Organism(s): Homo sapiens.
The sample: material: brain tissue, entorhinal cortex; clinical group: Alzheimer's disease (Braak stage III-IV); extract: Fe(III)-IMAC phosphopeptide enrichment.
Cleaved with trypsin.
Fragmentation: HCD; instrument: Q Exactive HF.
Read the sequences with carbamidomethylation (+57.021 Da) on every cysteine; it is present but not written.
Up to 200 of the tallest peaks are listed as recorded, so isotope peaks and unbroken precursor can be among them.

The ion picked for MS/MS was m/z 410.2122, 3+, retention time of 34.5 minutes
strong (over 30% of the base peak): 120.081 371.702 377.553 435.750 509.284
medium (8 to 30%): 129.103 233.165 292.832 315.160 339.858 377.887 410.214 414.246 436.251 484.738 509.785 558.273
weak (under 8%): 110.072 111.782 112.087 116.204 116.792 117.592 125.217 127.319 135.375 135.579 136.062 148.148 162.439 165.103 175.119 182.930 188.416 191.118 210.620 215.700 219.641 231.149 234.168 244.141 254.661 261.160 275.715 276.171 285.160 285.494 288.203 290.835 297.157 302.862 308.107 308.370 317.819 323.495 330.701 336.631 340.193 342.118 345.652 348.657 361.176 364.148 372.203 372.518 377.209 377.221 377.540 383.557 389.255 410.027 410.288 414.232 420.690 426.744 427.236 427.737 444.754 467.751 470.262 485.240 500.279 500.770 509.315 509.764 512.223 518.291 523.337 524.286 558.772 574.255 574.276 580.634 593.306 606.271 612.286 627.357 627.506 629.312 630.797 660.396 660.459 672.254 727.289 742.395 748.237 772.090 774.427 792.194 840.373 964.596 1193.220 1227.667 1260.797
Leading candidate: IFKLGGRDS[+79.9663]R
Confidence: secure, 99%
Lower-ranked matches: nothing close
Molecular formula: C50H86N17O17P | Calculated mass: 1227.6125 Da | Precursor error: +1.8 ppm | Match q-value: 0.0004 | Organism: Homo sapiens | Neutral mass: 1227.615 Da | Order not fixed by the main ion series: G5-D8
Peak labels:
175.119	y1+
342.118	y2+
727.289	y6+
364.148	y6++
840.373	y7+
420.690	y7++
484.738	y8++
323.495	y8+++
558.273	y9++
372.518	y9+++
261.160	b2+
389.255	b3+
244.141	y2-H3PO4+
629.312	y6-H3PO4+
315.160	y6-H3PO4++
742.395	y7-H3PO4+
371.702	y7-H3PO4++
509.284	y9-H3PO4++
435.750	b8-NH3++
233.165	a2+
377.553	p-H3PO4+++
410.214	p+++
276.171	int(FK)
112.087	R-NH3 immonium
120.081	F immonium
234.168	a2+ isotope
372.203	y7-H3PO4++ isotope
377.887	p-H3PO4+++ isotope
436.251	b8-NH3++ isotope
485.240	y8++ isotope
509.785	y9-H3PO4++ isotope
558.772	y9++ isotope